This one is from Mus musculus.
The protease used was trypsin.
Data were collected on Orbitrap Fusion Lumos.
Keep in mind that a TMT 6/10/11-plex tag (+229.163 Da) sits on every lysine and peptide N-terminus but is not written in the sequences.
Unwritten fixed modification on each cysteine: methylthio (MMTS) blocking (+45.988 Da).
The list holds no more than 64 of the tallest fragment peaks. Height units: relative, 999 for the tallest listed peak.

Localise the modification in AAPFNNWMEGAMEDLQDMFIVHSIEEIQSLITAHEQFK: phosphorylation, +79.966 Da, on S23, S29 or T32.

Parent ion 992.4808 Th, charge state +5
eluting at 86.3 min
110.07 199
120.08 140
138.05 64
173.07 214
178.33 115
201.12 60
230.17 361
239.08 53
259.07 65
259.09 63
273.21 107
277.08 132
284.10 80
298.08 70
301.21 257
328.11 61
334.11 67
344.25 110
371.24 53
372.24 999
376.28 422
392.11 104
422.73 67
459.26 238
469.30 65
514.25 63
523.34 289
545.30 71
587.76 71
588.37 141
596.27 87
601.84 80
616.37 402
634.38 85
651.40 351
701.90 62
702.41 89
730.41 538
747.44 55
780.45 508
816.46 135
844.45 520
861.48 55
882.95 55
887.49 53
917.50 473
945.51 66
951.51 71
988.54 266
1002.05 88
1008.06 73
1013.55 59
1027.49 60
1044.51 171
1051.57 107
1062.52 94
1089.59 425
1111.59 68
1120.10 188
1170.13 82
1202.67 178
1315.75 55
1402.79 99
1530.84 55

Fits S23, not S29: y14(2+) at 951.51, y15(2+) at 1008.06 and y10 at 1402.79. ion(s): y7 at 1089.59, y8 at 1202.67 and y10 at 1402.79 | fits: S23 | does not fit: T32. The modification is located at S23, i.e. AAPFNNWMEGAMEDLQDMFIVHS[Phospho]IEEIQSLITAHEQFK.

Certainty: 0.98
Ions assigned:
m/z 376.28: y1 +K
m/z 523.34: y2 +F
m/z 651.40: y3 +Q
m/z 780.45: y4 +E
m/z 917.50: y5 +H
m/z 459.26: y5(2+)
m/z 988.54: y6 +A
m/z 1089.59: y7 +T
m/z 545.30: y7(2+)
m/z 1202.67: y8 +I
m/z 601.84: y8(2+)
m/z 1315.75: y9 +L
m/z 1402.79: y10 +S
m/z 701.90: y10(2+)
m/z 1530.84: y11 +Q
m/z 951.51: y14(2+) +EEI
m/z 1008.06: y15(2+) +I
m/z 301.21: b1 +A
m/z 372.24: b2 +A
m/z 469.30: b3 +P
m/z 616.37: b4 +F
m/z 730.41: b5 +N
m/z 844.45: b6 +N
m/z 634.38: y3-NH3
m/z 273.21: a1
m/z 344.25: a2
m/z 588.37: a4
m/z 702.41: a5
m/z 816.46: a6
m/z 201.12: internal SL
m/z 259.09: internal EE
m/z 110.07: Imm-H
m/z 120.08: Imm-F
m/z 230.17: tag ion